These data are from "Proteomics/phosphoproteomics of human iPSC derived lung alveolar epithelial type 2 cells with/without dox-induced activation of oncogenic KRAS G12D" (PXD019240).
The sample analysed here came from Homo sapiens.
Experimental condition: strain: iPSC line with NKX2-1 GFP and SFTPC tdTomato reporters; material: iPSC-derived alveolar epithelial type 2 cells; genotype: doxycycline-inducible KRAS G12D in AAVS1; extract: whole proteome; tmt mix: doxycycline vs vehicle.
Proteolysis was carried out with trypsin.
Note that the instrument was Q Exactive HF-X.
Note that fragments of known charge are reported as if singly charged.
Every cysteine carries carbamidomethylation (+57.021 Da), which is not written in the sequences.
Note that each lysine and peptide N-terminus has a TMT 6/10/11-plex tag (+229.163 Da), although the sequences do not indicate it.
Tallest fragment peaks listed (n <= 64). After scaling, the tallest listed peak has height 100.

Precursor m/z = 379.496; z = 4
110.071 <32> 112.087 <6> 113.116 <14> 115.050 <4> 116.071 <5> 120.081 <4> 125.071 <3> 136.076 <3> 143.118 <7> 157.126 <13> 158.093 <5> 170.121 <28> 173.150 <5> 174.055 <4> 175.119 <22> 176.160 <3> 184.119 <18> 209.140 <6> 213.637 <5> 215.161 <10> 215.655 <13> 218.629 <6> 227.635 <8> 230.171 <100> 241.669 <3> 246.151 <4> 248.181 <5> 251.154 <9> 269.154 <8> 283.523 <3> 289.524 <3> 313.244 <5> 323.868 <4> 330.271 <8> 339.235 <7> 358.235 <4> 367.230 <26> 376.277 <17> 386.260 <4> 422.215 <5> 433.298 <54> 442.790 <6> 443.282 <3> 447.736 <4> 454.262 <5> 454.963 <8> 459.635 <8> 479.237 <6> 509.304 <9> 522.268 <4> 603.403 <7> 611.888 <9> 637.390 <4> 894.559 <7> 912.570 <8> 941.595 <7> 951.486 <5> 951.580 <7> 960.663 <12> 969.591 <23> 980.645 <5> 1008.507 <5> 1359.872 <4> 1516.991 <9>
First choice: HSTKGLGK
Conf.: 99%
PTMs: only the fixed ones | Share of listed intensity explained: 54% | Bonds covered: 7 of 7 | Precursor neutral mass: 1513.955 Da | Order not fixed by the main ion series: none
Fragment annotation:
376.277,y1+
433.298,y2+
603.403,y4+
960.663,y5+
367.230,b1+
184.119,b1++
454.262,b2+
227.635,b2++
912.570,b4+
969.591,b5+
323.868,b5+++
218.629,b2-H2O++
269.154,b3-H2O++
894.559,b4-H2O+
951.580,b5-H2O+
339.235,a1+
941.595,a5+
110.071,H immonium
230.171,whole tag